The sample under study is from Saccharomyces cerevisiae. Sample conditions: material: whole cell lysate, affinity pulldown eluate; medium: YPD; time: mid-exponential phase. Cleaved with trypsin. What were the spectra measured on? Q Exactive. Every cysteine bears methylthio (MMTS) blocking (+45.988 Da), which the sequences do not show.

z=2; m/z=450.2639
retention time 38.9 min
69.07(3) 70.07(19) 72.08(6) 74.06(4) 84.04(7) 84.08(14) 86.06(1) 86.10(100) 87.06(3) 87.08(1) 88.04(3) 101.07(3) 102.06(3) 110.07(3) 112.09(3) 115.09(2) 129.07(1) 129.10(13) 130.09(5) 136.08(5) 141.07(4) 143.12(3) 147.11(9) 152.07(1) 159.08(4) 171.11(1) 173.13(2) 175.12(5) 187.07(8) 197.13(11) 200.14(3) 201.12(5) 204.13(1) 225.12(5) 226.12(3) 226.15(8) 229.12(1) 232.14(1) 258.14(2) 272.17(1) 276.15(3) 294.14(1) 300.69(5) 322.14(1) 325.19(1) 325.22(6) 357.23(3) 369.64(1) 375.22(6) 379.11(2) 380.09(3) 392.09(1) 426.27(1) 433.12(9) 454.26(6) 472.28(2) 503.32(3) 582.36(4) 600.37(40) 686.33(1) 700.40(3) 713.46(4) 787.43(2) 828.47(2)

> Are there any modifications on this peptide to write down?
Nope.

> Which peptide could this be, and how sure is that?
ADIPKVEK (very high, 99%)

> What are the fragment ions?
imm(L/I): 86.10
y5: 600.37
imm(P): 70.07
imm(K-NH3): 84.08
y1-H2O: 129.10
y1: 147.11
b2: 187.07
internal-PK: 226.15
imm(E-H2O): 84.04
internal-DIPK: 454.26
imm(V): 72.08
internal-PKV: 325.22
y3: 375.22
internal-DI-CO: 201.12
y1-NH3: 130.09
y5^2: 300.69
y5-H2O: 582.36
a2: 159.08
y6: 713.46
y6^2: 357.23
y2: 276.15
imm(E): 102.06
y4: 503.32
imm(D): 88.04
y7: 828.47
y2-H2O: 258.14
internal-DI: 229.12

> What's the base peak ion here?
The ion observed at m/z 86.10 is imm(L/I). It represents the immonium ion of leucine or isoleucine.